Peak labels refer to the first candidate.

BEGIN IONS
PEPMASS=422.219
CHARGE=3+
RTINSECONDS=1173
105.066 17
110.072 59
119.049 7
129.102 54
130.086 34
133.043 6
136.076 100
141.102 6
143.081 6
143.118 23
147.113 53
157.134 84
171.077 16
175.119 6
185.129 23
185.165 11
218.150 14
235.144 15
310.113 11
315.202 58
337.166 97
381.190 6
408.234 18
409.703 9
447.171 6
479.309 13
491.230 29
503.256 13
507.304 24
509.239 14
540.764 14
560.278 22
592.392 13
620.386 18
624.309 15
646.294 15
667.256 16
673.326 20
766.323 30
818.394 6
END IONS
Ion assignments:
110.072 → Imm-H
129.102 → y1-H2O
130.086 → y1-NH3
136.076 → Imm-Y
147.113 → y1
157.134 → a2
185.129 → b2
218.150 → y2
310.113 → int. HGD
315.202 → y3
381.190 → y7++
409.703 → y8++
447.171 → int. HHGD
491.230 → y9++
540.764 → y10++
624.309 → y6
818.394 → y8
Assignment: ALVYGHHGDPAK 99%
Mods: none; Formula: C57H85N17O16; Source protein: Enoyl-[acyl-carrier-protein] reductase, mitochondrial (MECR, Q9BV79); Species: Homo sapiens; Neutral mass: 1263.635 Da

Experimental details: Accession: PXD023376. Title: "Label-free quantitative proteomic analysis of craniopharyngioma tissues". The sample originates from Homo sapiens. Sample conditions: material: tumor tissue; clinical group: papillary craniopharyngioma. The protease here was trypsin. Instrument = Q Exactive Plus; fragmentation = HCD.